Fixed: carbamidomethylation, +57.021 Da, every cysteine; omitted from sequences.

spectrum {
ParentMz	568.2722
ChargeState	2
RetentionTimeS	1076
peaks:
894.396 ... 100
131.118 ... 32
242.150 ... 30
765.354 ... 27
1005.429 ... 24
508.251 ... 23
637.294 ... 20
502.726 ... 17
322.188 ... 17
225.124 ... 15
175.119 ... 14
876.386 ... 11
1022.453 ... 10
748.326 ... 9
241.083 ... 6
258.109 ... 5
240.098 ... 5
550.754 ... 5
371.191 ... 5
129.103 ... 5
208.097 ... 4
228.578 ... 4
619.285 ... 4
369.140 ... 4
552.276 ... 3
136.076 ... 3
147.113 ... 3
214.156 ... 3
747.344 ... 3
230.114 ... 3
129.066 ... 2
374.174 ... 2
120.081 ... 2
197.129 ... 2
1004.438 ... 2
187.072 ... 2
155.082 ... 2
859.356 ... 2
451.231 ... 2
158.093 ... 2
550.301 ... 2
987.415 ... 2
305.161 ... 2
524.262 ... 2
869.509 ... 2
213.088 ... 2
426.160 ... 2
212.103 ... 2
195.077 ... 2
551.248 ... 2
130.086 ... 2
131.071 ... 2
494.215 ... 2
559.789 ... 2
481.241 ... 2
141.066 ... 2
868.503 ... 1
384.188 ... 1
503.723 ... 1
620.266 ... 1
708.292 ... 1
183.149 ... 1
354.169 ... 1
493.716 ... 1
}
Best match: LQEQEGEFR
Match confidence: secure
Modified residues: none; Monoisotopic mass: 1134.5306 Da; Precursor error: -0.6 ppm; Matched intensity: 77%; Backbone bonds with an ion: 8 of 8; Taxon: Homo sapiens; Residues the ladder does not order: none
Peak annotations:
| m/z | ion |
|---|---|
| 894.396 | y7 |
| 242.150 | b2 |
| 765.354 | y6 |
| 1005.429 | y8-NH3 |
| 508.251 | y4 |
| 637.294 | y5 |
| 502.726 | y8-H2O^2 |
| 322.188 | y2 |
| 225.124 | b2-NH3 |
| 175.119 | y1 |
| 876.386 | y7-H2O |
| 1022.453 | y8 |
| 748.326 | y6-NH3 |
| 258.109 | int QE |
| 240.098 | int QE-H2O |
| 371.191 | b3 |
| 619.285 | y5-H2O |
| 214.156 | a2 |
| 747.344 | y6-H2O |
| 230.114 | int QE-CO |
| 374.174 | y6-H2O^2 |
| 120.081 | immonium F |
| 1004.438 | y8-H2O |
| 187.072 | int EG |
| 451.231 | y3 |
| 158.093 | y1-NH3 |
| 305.161 | y2-NH3 |
| 481.241 | b4-H2O |
| 620.266 | y5-NH3 |
| 354.169 | b3-NH3 |

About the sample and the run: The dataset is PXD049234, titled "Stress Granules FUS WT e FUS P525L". The specimen is from Homo sapiens. Proteolysis was carried out with trypsin. Instrument = Orbitrap Exploris 480; fragmentation = HCD.